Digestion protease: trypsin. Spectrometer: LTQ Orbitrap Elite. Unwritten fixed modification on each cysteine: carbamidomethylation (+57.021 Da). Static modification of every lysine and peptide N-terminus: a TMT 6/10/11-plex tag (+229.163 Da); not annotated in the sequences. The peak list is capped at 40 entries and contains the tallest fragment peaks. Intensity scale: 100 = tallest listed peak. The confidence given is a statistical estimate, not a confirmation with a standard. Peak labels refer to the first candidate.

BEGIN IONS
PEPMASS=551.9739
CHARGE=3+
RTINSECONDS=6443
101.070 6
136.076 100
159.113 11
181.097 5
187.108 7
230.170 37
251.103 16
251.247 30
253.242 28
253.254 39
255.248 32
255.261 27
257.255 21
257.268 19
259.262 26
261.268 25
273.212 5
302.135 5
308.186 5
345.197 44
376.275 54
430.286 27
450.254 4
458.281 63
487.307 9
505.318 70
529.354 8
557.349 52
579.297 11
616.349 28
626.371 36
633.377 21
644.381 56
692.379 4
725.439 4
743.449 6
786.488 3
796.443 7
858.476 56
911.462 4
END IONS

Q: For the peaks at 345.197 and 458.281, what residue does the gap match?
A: It works out to 113.084, which fits leucine or isoleucine (L/I) (residue mass 113.084).

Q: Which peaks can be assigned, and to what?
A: 101.07 (Imm-Q), 136.08 (Imm-Y), 159.11 (int. VS-CO), 187.11 (int. VS), 230.17 (cleaved tag), 302.14 (int. SVD), 308.19 (y3-H2O^2), 345.20 (b1), 376.28 (y1), 430.29 (a2), 458.28 (b2), 487.31 (y2-H2O), 505.32 (y2), 529.35 (a3), 557.35 (b3), 616.35 (y3-NH3), 626.37 (b4-H2O), 633.38 (y3), 644.38 (b4), 725.44 (b5-H2O), 743.45 (b5), 796.44 (y4), 858.48 (b6), 911.46 (y5)

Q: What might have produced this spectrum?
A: DIVSVDYQEK
Confidence: confident, 99%
Competing matches: n/a

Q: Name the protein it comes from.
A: Nuclear pore complex protein Nup210 (MGAL_10B008439, A0A8B6F7I0), residues 857 to 866 (other genes whose proteins hold it: 1).